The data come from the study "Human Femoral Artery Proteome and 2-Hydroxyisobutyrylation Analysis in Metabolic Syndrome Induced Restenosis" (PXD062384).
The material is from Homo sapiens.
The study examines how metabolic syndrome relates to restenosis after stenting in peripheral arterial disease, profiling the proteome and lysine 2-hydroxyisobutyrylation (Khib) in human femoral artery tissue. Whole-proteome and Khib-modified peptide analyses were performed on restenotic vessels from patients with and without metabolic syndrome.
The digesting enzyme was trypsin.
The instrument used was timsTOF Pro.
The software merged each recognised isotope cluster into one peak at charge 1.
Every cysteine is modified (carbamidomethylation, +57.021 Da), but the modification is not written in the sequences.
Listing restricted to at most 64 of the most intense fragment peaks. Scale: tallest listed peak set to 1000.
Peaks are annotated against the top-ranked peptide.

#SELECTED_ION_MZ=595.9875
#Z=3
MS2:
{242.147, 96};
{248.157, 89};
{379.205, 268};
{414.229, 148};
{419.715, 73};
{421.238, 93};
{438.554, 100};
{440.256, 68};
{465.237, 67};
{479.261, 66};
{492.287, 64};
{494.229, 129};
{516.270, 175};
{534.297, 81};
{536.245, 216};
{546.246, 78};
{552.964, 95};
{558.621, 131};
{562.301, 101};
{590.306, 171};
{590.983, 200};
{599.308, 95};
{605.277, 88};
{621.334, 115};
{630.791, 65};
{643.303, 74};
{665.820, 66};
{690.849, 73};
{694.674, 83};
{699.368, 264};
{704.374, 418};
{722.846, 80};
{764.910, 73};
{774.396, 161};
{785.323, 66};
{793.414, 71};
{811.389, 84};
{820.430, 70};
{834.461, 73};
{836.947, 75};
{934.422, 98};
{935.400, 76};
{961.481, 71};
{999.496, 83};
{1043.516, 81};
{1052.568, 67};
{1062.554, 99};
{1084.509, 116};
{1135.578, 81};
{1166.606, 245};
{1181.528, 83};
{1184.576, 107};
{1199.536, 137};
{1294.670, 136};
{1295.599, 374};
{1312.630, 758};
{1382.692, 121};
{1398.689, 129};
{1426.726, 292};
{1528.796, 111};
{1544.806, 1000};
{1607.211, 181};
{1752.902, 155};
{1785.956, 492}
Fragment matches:
242.147 → b2
248.157 → y2
379.205 → b3
414.229 → y7^2
479.261 → internal-HDII
492.287 → b4
590.306 → precursor-NH3^3
599.308 → b10^2
621.334 → b5
704.374 → y12^2
820.430 → b14^2
836.947 → y14^2
1043.516 → b9-NH3
1294.670 → y11
1295.599 → b11-NH3
1312.630 → b11
1544.806 → y13
1785.956 → precursor
First choice: LQHLENE(-h2o)LTHDIITK
Match confidence: 0.35
Competing matches: LQHLENELT(-h2o)HDIITK, probability 0.20; LQHLE(-h2o)NELTHDIITK, probability 0.15; LQHLENELTHDIIT(-h2o)K, probability 0.05
Measured neutral mass: 1784.941 Da